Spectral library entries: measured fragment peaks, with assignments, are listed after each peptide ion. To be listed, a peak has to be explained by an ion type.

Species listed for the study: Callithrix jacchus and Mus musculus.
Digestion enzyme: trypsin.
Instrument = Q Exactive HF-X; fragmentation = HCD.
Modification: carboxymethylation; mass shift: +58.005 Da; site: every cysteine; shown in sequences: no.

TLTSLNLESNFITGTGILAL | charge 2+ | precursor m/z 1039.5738
143.118 <213> int GI-CO
159.076 <178> int TG
171.112 <229> int GI
185.128 <999> y2-H2O
187.143 <836> a2
197.128 <194> b2-H2O
199.180 <182> int IL-CO
201.123 <144> int SL
203.138 <412> y2
215.139 <956> b2
227.175 <232> int IL
228.135 <180> int LN
254.150 <143> int ITG-H2O
272.160 <208> int ITG
284.197 <408> int GIL
298.176 <144> b3-H2O
316.186 <311> b3
316.224 <285> y3
317.147 <164> int TGTG
329.182 <246> int GTGI
349.150 <141> int SNF
355.237 <212> int GILA
385.204 <439> b4-H2O
403.222 <141> b4
416.211 <156> int TSLN
498.293 <520> b5-H2O
516.304 <238> b5
612.336 <297> b6-H2O
613.321 <383> b6-NH3
630.347 <314> b6
725.424 <373> b7-H2O
726.408 <311> b7-NH3
743.436 <458> b7
745.452 <204> y8
854.468 <250> b8-H2O
855.455 <229> b8-NH3
872.479 <324> b8
942.469 <135> b9-NH3
1055.539 <160> b10-H2O
1056.518 <145> b10-NH3
1073.547 <214> b10
1202.605 <298> b11-H2O
1203.591 <343> b11-NH3
1220.611 <787> b11
1315.684 <252> b12-H2O
1316.668 <302> b12-NH3
1333.679 <296> b12
Reliability: firm, 99%

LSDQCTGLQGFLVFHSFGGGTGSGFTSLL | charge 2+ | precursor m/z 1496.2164
244.093 <396> int DQ
245.186 <257> y2
331.124 <425> int SDQ
444.208 <583> b4
492.138 <233> int SDQC
605.217 <314> b5
688.255 <203> b6-H2O
706.263 <216> b6
735.295 <185> a7
745.272 <366> b7-H2O
763.284 <545> b7
781.417 <174> y8
848.380 <398> a8
858.360 <347> b8-H2O
876.373 <575> b8
986.425 <264> b9-H2O
987.411 <178> b9-NH3
1004.432 <429> b9
1035.498 <168> y12-H2O
1053.520 <274> y12
1061.458 <232> b10
1180.528 <194> a11
1190.529 <197> b11-H2O
1191.515 <196> b11-NH3
1200.584 <171> y13
1208.526 <384> b11
1287.609 <248> y14
1303.592 <184> b12-H2O
1321.601 <398> b12
1406.665 <174> y15-H2O
1420.682 <206> b13
1424.676 <687> y15
1553.741 <244> y16-H2O
1571.744 <818> y16
1652.798 <192> y17-H2O
1670.815 <538> y17
1704.798 <314> b15
1783.901 <492> y18
1791.844 <227> b16
1920.891 <250> b17-H2O
1930.975 <201> y19
1938.908 <376> b17
1969.958 <227> y20-H2O
1987.987 <999> y20
1995.923 <298> b18
2052.952 <227> b19
2098.014 <176> y21-H2O
2099.019 <502> y21-NH3
2109.986 <196> b20
2116.039 <246> y21
2211.042 <204> b21
2268.121 <180> y23-H2O
2387.167 <181> y24
Reliability: firm, 99%

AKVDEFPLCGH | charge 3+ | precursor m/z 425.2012
88.040 <50> immonium D
102.055 <105> immonium E
110.071 <172> immonium H
120.081 <999> immonium F
156.077 <195> y1
183.113 <31> b2-NH3
200.140 <48> b2
213.099 <141> y2
292.628 <88> y5++
356.102 <27> y3-H2O
374.112 <178> y3
487.197 <117> y4
525.264 <67> b5-H2O
543.273 <60> b5
584.249 <133> y5
690.344 <51> b6
Reliability: firm, 99%

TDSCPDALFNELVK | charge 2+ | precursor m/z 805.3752
120.081 <999> immonium F
129.102 <133> y1-H2O
130.087 <173> y1-NH3
147.113 <293> y1
189.088 <164> a2
217.080 <481> b2
246.181 <116> y2
284.126 <160> int PDA
286.103 <296> b3-H2O
304.114 <276> b3
357.177 <164> int NEL
397.209 <131> int PDAL
447.119 <78> b4-H2O
516.280 <84> y9-NH3++
544.276 <142> int PDALF
602.350 <101> y5
749.420 <265> y6
862.503 <132> y7
933.543 <135> y8
1048.555 <70> y9
1145.615 <712> y10
1393.659 <78> y12
Reliability: firm, 99%